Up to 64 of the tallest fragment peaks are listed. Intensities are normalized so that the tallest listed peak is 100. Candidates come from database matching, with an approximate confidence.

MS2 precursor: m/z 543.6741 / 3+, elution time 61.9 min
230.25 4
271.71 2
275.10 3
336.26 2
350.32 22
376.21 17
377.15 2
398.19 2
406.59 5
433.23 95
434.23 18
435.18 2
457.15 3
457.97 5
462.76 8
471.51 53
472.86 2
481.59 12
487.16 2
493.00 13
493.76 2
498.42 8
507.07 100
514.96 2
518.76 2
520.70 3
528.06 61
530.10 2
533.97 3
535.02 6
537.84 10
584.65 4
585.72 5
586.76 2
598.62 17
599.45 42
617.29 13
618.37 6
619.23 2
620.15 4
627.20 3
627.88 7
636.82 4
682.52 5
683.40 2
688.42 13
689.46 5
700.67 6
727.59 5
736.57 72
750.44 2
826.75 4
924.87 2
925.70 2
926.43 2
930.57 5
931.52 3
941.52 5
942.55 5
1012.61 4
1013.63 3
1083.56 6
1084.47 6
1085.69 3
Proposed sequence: (tmt)-LRAELEAALGK(tmt) (0.99)
Modifications: a TMT 6/10/11-plex tag on the N-terminus and a TMT 6/10/11-plex tag on K11 | Formula: C67[13C]8H131N17[15N]2O20 | Calculated monoisotopic mass: 1628.0027 Da | Precursor mass error: -1.4 ppm | Share of listed intensity explained: 54% | Backbone bonds with an ion: 6 of 10 | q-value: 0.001 | Taxon: Homo sapiens | Precursor neutral mass: 1628.000 Da | Order not shown by the fragments: L1-E4, L5-E6
Matched peaks: 350.32 (b4²⁺), 376.21 (y1), 377.15 (y1 iso1), 433.23 (y2), 434.23 (y2 iso1), 462.76 (b6-NH3²⁺ or b6-H2O²⁺), 471.51 (b6²⁺), 507.07 (b7²⁺), 537.84 (p-H2O³⁺), 598.62 (b9²⁺), 617.29 (y4), 688.42 (y5), 689.46 (y5 iso1), 930.57 (y7), 931.52 (y7 iso1), 941.52 (b6), 1012.61 (b7), 1013.63 (b7 iso1), 1083.56 (b8)

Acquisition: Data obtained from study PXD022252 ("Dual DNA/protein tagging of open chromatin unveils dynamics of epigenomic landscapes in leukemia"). This one is from Homo sapiens. Sample details: material: nuclear lysate; extract: streptavidin enrichment of biotin-tagged chromatin proteins. The digestion used trypsin. The instrument was LTQ Orbitrap, and the fragmentation method was CID. Fragment tolerance: 0.5 m/z.